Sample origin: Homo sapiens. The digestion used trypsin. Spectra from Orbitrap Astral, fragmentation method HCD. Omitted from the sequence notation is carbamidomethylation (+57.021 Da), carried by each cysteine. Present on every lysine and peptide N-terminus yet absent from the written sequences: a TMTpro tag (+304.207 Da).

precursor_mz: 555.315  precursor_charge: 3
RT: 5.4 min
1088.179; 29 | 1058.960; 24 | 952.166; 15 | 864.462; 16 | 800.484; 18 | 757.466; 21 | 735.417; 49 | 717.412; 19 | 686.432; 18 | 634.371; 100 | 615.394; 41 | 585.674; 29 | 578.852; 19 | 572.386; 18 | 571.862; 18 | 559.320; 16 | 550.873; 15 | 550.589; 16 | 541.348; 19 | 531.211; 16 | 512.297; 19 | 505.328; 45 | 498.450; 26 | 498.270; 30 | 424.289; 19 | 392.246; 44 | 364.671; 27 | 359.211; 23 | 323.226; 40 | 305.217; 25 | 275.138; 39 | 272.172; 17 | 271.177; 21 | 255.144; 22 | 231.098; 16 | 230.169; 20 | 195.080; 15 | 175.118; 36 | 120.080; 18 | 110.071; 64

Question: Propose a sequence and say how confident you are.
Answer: SLETENAGLR[+0.9840]LR
Conf.: probable
Not ruled out: -

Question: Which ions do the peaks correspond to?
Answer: y1 175.118 | y2-NH3 271.177 | b1 392.246 | b2 505.328 | y4-NH3 541.348 | y5 615.394 | b3 634.371 | y6 686.432 | b4-H2O 717.412 | b4 735.417 | y7 800.484 | b5 864.462

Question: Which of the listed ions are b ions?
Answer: b1, b2, b3, b4 and b5.

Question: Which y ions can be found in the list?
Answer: y1, y5, y6 and y7.

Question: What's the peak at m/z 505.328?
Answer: The peak at m/z 505.328 comes from b2, that is, the first 2 residues (SL), charge 1+.